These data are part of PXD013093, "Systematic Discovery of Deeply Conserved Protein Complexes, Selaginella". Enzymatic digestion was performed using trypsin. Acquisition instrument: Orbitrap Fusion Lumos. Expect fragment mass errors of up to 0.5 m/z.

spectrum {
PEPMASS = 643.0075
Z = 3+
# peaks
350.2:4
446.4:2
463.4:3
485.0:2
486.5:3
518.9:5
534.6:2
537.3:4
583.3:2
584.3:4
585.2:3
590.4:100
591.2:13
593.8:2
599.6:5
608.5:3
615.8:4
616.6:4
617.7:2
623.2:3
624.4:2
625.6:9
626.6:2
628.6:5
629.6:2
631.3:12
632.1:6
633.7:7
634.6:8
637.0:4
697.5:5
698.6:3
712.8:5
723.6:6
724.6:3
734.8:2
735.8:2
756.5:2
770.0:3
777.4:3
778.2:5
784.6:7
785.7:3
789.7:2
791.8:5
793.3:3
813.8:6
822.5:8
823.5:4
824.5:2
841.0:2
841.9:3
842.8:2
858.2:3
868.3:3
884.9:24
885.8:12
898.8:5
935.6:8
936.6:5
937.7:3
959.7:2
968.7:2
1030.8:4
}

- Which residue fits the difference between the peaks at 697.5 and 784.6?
  Gap: 87.1 | Match: serine (S) | Residue mass: 87.0

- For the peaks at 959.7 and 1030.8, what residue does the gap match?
  The residue matching the gap of 71.1 is alanine (A), residue mass 71.0.

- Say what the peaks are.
  y4 = 446.4, y7 = 697.5, y8 = 784.6, y10 = 968.7, y12^2 = 590.4, b9 = 959.7, b10 = 1030.8, y8 M+1 = 785.7

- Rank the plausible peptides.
  MGLSDKDIVALSGGHTIGR, confident, 99%

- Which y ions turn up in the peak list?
  y4, y7, y8, y10 and y12.

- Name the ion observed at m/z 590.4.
  Peak m/z 590.4 -> y12^2: the last 12 residues (IVALSGGHTIGR), charge 2+.

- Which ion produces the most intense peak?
  m/z 590.4, ion y12^2, the last 12 residues (IVALSGGHTIGR), charge 2+.